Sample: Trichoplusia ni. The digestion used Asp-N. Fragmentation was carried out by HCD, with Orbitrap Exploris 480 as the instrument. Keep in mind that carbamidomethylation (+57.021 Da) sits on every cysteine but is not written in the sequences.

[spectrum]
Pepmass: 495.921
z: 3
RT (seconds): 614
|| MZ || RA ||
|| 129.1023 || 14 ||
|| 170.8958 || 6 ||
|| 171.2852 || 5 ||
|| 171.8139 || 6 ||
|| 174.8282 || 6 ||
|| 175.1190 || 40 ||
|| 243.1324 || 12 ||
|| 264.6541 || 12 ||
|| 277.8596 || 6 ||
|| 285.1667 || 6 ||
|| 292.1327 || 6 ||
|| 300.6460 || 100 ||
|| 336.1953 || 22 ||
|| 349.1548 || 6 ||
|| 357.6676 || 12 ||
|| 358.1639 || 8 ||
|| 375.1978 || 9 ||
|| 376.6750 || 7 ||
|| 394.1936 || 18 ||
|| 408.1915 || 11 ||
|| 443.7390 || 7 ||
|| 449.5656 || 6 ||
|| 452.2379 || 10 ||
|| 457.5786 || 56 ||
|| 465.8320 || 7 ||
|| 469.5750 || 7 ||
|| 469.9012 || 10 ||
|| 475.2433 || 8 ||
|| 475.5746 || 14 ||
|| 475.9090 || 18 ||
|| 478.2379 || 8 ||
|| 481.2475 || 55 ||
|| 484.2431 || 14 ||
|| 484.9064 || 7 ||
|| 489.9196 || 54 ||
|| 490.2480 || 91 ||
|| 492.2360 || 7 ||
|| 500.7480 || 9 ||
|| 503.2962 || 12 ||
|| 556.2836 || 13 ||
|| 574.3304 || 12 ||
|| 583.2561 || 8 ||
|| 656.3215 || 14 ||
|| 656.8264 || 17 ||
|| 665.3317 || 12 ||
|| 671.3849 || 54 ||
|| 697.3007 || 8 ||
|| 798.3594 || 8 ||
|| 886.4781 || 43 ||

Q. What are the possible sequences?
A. DRRGDNTPAKAER
P(correct): 99%
Close rivals: none

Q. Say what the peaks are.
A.
175.1190	y(1)
243.1324	b(4)++
292.1327	b(5)-NH3++
300.6460	b(5)++
336.1953	y(6)++
349.1548	b(6)-NH3++
357.6676	b(6)++
375.1978	y(3)
408.1915	b(7)++
443.7390	y(8)++
457.5786	y(12)+++
489.9196	parent-H2O+++
490.2480	parent-NH3+++
492.2360	b(9)++
503.2962	y(4)
556.2836	b(10)++
574.3304	y(5)
583.2561	b(5)-NH3
656.3215	b(12)++
656.8264	b(12)++ isotope
671.3849	y(6)
697.3007	b(6)-NH3
886.4781	y(8)